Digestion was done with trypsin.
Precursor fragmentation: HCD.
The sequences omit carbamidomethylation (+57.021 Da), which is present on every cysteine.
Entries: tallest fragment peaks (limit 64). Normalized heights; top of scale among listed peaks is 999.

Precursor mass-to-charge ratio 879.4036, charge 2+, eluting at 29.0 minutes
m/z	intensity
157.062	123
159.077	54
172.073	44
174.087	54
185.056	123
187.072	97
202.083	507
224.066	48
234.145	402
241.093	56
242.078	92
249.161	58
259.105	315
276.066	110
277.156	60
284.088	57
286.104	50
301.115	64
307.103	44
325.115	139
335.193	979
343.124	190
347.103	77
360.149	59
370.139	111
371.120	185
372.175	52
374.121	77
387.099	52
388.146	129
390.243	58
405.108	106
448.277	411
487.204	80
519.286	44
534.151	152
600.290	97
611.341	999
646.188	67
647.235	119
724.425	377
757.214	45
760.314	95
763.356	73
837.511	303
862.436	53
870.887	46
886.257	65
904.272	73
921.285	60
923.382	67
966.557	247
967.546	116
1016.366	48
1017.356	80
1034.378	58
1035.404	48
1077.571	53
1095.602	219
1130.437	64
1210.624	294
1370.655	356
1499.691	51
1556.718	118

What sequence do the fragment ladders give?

Precursor m/z 879.4036, charge 2+, neutral mass 1756.793 Da.

y series read C-terminus first; origin at water plus a proton (19.018):
y2 234.145: +215.127 = a gap that could be K + S
y3 335.193: +101.048 = T
y4 448.277: +113.084 = L/I
y5 611.341: +163.064 = Y
y6 724.425: +113.084 = L/I
y7 837.511: +113.086 = L/I
y8 966.557: +129.046 = E
y9 1095.602: +129.045 = E
y10 1210.624: +115.022 = D
y11 1370.655: +160.031 = C(+57.02)
y12 1499.691: +129.036 = E
y13 1556.718: +57.027 = G
From the last y ion to the intact peptide (MH+): 201.08 = a gap that could be N + S

b ladder, starting at 1.007 for a proton, read from the N-terminus:
b2 202.083: +201.076 = a gap that could be N + S
b3 259.105: +57.022 = G
b4 388.146: +129.041 = E
b? 921.285: +533.139 = a gap, left open
b? 1034.378: +113.093 = L/I

What the steps support is [201.076]GECDEELLYLT[215.127]; they leave the rest open. Leu and Ile weigh the same, so both are written L.

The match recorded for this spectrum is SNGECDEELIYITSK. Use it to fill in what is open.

The gap of 201.076 is SN, calculated 201.075.
The gap of 215.127 is SK, calculated 215.127.
The peptide's calculated mass is 1756.783 Da.

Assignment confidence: almost certain, 99%
Fragment annotation: y5 at 611.341, y3 at 335.193, b2 at 202.083, y4 at 448.277, y2 at 234.145, y6 at 724.425, y11 at 1370.655, b3 at 259.105, y7 at 837.511, y10 at 1210.624, y8 at 966.557, y9 at 1095.602, b4-NH3 at 371.120, int. ECDE at 534.151, b4 at 388.146, b2-NH3 at 185.056, y13 at 1556.718, b4-H2O at 370.139, int. CD at 276.066, int. ECD at 405.108, int. GE at 187.072, b3-NH3 at 242.078, b9-NH3 at 1017.356, int. DEEL at 487.204, int. DEE at 374.121, int. GEC at 347.103, b8-NH3 at 904.272, int. NGE at 301.115, b10-NH3 at 1130.437, int. IY at 277.156, b8 at 921.285, a4 at 360.149, b9 at 1034.378, int. LIY at 390.243, int. IY-CO at 249.161, b3-H2O at 241.093, a2 at 174.087, int. GE-CO at 159.077, int. EEL at 372.175, int. ECD-H2O at 387.099, y12 at 1499.691, b9-H2O at 1016.366, precursor-NH3++ at 870.887, int. NG at 172.073, int. ELIY at 519.286